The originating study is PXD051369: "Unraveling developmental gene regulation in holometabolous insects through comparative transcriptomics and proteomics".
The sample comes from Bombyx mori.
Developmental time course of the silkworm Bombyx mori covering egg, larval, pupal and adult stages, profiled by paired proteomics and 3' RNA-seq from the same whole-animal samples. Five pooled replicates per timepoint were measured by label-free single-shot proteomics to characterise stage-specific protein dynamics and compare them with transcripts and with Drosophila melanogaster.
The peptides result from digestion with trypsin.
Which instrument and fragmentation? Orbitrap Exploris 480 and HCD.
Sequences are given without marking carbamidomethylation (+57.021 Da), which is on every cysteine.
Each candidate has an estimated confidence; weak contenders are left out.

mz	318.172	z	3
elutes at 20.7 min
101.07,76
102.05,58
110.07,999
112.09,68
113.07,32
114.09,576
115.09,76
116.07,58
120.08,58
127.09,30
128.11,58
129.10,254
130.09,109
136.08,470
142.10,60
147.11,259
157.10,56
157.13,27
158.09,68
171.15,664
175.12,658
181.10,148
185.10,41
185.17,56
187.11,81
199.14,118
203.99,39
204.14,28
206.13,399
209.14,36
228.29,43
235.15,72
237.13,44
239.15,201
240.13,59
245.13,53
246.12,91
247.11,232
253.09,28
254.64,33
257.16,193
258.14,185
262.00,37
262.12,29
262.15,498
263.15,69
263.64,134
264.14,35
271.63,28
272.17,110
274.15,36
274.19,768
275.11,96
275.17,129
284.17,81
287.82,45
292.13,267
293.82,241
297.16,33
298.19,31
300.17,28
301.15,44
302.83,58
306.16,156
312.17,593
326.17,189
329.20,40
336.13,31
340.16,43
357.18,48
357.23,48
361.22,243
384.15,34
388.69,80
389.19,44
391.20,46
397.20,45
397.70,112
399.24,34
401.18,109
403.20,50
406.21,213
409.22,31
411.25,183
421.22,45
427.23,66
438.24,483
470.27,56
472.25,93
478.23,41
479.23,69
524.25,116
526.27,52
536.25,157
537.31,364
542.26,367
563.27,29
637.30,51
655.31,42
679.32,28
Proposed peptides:
1. (ac)-VREDHVR | 85%
Molecular formula: C39H65N15O13
Bonds covered: 6 of 6
Protein: V-type proton ATPase subunit E (732990, Q1HPS9)
Protein positions: 86-92
Species: Bombyx mori
Observed mass: 951.494 Da
Peak labels: 102.05 [E immonium], 110.07 [H immonium], 112.09 [R-NH3 immonium], 114.09 [a1], 158.09 [y1-NH3], 175.12 [y1], 206.13 [y3^2+], 209.14 [internal HV-CO], 237.13 [internal HV], 253.09 [internal DH], 254.64 [y4-H2O^2+], 257.16 [y2-NH3], 263.64 [y4^2+], 271.63 [b4^2+], 274.19 [y2], 298.19 [b2], 312.17 [precursor-H2O^3+], 340.16 [b5^2+], 397.20 [y6-H2O^2+], 397.70 [y6-NH3^2+], 399.24 [a3], 401.18 [internal RED], 406.21 [y6^2+], 409.22 [b3-H2O], 411.25 [y3], 427.23 [b3], 524.25 [b4-H2O], 526.27 [y4], 542.26 [b4], 637.30 [y5-H2O], 655.31 [y5], 679.32 [b5]